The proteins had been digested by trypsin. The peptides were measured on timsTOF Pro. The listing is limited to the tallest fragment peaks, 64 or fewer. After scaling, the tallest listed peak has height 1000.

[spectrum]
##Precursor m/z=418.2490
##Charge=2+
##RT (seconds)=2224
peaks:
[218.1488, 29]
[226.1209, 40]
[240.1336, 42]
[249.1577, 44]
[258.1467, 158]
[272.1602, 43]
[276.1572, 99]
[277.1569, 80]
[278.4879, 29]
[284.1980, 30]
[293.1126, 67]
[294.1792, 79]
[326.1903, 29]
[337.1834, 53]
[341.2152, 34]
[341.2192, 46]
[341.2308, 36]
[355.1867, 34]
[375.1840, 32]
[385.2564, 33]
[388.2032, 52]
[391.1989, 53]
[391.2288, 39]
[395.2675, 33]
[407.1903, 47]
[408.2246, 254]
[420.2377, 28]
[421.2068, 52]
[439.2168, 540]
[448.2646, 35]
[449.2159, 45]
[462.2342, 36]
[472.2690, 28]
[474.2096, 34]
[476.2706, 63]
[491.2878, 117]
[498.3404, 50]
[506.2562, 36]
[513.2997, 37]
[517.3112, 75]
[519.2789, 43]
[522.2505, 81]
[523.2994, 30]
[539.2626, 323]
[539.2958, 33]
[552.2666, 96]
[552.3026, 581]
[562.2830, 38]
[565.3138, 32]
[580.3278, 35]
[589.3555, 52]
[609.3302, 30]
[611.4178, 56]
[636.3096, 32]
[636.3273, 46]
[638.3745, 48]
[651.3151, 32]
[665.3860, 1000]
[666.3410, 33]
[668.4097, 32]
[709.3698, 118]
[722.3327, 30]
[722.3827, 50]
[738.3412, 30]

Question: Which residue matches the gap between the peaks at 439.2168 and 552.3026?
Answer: The gap comes to 113.0858. The residue that fits is leucine or isoleucine (L/I), residue mass 113.0841.

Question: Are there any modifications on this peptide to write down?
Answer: None.

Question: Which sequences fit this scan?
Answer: GILLYEK
Confidence: 0.90
Alternatives: none

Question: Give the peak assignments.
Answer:
| m/z | ion |
|---|---|
| 665.3860 | y(5) |
| 552.3026 | y(4) |
| 439.2168 | y(3) |
| 258.1467 | y(2)-H2O |
| 276.1572 | y(2) |
| 277.1569 | int LY |
| 293.1126 | int YE |
| 421.2068 | y(3)-H2O |
| 249.1577 | int LY-CO |
| 519.2789 | int LLYE |
| 284.1980 | b(3) |

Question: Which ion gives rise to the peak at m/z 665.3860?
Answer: m/z 665.3860 is assigned as y(5), that is, the last 5 residues (LLYEK), charge 1+.